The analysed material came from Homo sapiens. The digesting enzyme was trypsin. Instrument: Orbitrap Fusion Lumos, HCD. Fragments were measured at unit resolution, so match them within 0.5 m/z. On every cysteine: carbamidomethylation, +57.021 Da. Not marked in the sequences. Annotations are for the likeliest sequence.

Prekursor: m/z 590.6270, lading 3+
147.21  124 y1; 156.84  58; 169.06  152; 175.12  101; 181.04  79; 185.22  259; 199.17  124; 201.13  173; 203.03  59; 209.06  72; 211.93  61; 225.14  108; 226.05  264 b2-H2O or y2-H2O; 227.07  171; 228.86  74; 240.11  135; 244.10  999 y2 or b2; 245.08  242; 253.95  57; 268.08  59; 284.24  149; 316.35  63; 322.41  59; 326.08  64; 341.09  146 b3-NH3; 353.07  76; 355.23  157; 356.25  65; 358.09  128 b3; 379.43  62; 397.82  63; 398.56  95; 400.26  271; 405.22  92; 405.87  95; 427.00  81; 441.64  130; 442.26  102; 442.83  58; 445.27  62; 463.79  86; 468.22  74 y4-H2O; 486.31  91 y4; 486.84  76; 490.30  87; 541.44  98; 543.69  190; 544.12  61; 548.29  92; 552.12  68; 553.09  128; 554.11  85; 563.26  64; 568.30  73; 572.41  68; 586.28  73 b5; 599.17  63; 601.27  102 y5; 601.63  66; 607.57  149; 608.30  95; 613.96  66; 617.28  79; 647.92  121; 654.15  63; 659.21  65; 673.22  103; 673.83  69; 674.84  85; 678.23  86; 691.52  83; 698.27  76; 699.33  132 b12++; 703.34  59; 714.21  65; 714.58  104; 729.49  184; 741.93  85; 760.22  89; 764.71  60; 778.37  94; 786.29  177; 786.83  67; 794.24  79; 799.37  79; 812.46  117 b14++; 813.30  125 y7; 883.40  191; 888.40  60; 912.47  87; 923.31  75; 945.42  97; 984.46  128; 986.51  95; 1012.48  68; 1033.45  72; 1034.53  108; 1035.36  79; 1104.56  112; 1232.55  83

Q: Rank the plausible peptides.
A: ENNNNNEKVLDLEPK [0.99]

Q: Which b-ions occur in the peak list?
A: b3, b5, b12 and b14.

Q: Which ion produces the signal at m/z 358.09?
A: The signal at m/z 358.09 corresponds to b3, namely the first 3 residues (ENN), charge 1+.

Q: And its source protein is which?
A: Coilin (COIL, P38432), residues 137 to 151.